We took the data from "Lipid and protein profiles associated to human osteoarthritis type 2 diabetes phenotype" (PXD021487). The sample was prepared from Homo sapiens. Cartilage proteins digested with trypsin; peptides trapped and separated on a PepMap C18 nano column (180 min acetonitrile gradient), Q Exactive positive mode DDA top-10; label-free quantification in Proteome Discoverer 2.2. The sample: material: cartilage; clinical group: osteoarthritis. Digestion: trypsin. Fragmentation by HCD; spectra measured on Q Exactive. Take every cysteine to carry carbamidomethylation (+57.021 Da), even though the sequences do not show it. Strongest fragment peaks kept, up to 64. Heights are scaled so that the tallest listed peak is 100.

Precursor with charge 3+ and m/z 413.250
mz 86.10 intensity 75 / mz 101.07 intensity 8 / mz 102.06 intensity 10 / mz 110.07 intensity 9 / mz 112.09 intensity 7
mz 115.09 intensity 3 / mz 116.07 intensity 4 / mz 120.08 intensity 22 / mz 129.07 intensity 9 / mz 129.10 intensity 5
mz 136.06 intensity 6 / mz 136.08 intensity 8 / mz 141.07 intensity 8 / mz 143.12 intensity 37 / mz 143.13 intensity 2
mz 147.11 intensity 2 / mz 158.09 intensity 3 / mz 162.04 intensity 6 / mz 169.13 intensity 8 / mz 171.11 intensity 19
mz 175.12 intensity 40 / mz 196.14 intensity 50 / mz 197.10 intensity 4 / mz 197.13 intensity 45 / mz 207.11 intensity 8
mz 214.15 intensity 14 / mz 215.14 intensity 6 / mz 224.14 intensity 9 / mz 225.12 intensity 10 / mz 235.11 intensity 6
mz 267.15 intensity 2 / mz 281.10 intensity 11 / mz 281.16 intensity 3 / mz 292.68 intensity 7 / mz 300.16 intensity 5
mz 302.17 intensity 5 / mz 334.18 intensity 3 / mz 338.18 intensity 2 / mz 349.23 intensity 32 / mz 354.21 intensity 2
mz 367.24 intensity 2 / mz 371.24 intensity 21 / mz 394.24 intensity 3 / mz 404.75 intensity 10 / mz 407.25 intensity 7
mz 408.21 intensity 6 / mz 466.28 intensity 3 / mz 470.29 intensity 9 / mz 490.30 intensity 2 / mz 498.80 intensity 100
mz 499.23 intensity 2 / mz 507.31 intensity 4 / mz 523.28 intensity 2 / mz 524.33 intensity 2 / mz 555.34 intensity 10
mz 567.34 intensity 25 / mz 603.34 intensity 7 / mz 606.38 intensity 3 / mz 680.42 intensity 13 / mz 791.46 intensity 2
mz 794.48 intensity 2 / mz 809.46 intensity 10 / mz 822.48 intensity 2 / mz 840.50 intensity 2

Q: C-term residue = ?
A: Arginine, R.

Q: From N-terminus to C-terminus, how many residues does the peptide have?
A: Residue count: 11.

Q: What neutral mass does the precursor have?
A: 1236.728 Da, found by subtracting 1.00728 from the m/z and multiplying the difference by 3.

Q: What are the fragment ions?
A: y(1)+ = 175.12, y(3)+ = 371.24, y(5)++ = 292.68, y(6)++ = 349.23, y(8)++ = 470.29, y(9)++ = 498.80, y(10)++ = 555.34, y(1)-NH3+ = 158.09, y(3)-NH3+ = 354.21, y(5)-NH3+ = 567.34, y(6)-NH3+ = 680.42, y(7)-NH3+ = 809.46, y(7)-H2O++ = 404.75, b(2)-H2O+ = 224.14, b(2)-NH3+ = 225.12, b(3)-H2O+ = 281.16, b(4)-H2O+ = 394.24, b(5)-H2O+ = 523.28, a(1)+ = 101.07, a(2)+ = 214.15, parent-H2O+++ = 407.25, int LG-CO = 143.12, int PV-CO = 169.13, int LG = 171.11, int PV = 197.13, int GLE = 300.16, Imm-L/I = 86.10, Imm-E = 102.06, Imm-R-NH3 = 112.09

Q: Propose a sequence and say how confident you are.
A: QLGLELGRPVR
Match confidence: high

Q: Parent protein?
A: Collagen alpha-2(XI) chain (COL11A2, P13942), residues 111 to 121.

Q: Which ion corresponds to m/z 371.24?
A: What appears at m/z 371.24 is y(3)+, namely the last 3 residues (PVR), charge 1+.

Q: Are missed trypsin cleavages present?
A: None present.